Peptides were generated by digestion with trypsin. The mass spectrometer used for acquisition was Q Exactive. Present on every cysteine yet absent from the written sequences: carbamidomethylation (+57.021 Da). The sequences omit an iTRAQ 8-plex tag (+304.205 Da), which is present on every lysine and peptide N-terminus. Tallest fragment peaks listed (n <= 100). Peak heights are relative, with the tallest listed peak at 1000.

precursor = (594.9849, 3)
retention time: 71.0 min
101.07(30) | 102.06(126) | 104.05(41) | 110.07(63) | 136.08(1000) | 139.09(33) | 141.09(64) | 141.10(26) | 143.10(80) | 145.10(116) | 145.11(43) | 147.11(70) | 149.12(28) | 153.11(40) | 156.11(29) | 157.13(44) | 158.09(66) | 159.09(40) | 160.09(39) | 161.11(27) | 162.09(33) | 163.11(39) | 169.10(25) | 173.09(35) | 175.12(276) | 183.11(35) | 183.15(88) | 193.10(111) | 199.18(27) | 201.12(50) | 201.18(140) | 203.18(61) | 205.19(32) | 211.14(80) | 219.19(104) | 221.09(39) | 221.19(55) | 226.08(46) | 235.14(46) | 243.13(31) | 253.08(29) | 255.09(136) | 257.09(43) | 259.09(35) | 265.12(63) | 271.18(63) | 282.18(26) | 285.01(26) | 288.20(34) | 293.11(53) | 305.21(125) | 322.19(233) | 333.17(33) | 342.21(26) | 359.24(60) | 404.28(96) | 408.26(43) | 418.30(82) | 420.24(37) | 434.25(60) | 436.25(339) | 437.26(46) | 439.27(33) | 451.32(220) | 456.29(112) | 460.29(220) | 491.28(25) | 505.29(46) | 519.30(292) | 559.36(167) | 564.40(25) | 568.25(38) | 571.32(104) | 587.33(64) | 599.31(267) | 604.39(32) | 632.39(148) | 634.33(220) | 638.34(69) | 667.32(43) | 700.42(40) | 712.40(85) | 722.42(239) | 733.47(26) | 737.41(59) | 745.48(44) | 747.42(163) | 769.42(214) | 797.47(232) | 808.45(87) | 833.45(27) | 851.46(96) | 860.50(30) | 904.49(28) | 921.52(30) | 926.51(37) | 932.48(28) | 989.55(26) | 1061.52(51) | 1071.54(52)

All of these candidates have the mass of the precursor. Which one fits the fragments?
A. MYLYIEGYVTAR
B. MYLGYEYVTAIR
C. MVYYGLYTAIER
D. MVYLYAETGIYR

Option B, MYLGYEYVTAIR.

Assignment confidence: firm, 99%
What each peak is:
| m/z | ion |
|---|---|
| 102.06 | immonium E |
| 104.05 | immonium M |
| 136.08 | immonium Y |
| 158.09 | y1-NH3 |
| 175.12 | y1 |
| 271.18 | y2-NH3 |
| 288.20 | y2 |
| 305.21 | cleaved tag |
| 342.21 | y3-NH3 |
| 359.24 | y3 |
| 408.26 | a1 |
| 436.25 | b1 |
| 460.29 | y4 |
| 559.36 | y5 |
| 571.32 | a2 |
| 599.31 | b2 |
| 712.40 | b3 |
| 722.42 | y6 |
| 769.42 | b4 |
| 833.45 | y7-H2O |
| 851.46 | y7 |
| 904.49 | a5 |
| 932.48 | b5 |
| 1061.52 | b6 |
| 1071.54 | y9 |